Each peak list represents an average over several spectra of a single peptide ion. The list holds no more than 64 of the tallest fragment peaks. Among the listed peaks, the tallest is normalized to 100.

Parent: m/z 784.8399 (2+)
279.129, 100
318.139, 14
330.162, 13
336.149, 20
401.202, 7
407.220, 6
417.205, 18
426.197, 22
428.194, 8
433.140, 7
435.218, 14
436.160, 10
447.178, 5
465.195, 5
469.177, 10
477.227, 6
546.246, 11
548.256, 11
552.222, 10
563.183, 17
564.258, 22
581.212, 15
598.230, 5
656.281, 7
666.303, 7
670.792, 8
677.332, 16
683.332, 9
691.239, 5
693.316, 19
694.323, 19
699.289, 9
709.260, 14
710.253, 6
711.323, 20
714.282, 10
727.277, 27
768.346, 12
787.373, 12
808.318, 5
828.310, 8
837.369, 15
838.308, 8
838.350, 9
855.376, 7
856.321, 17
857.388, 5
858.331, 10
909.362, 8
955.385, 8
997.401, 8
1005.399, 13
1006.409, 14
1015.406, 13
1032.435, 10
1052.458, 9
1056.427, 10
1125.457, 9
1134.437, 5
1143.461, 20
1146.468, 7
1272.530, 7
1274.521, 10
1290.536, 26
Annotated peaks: y2 (279.129), y3 (426.197), y5 (714.282), y7 (858.331), y8 (1005.399), y9 (1134.437), b3 (336.149), b4 (435.218), b5 (564.258), b6 (711.323), b7 (768.346), b8 (855.376), b9 (1015.406), b10 (1143.461), b11 (1290.536), b3-H2O (318.139), b4-H2O (417.205), b5-H2O (546.246), b6-H2O (693.316), b8-H2O (837.369), b9-H2O (997.401), b10-H2O (1125.457), b11-H2O (1272.530), a4 (407.220), a6 (683.332), internal TVE (330.162), internal GSC[+57.0215]Q (433.140), internal C[+57.0215]QF (436.160), internal TVEF (477.227), y8 iso1 (1006.409)
Interpretation: AYTVEFGSC[+57.0215]QFPY
Reliability: almost certain
Runners-up: none in contention
Formula: C73H97N15O22S; Calculated mass: 1567.6653 Da; Intensity explained: 59%; Bonds covered: 9 of 12; Protein match: Photosystem I reaction center subunit N, chloroplastic (PSAN, O65107); Protein positions: 59-71; Species: Zea mays; Residues the ladder does not order: A1-T3, P12-Y13

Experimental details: Species sampled: Zea mays. Which fragmentation method? CID.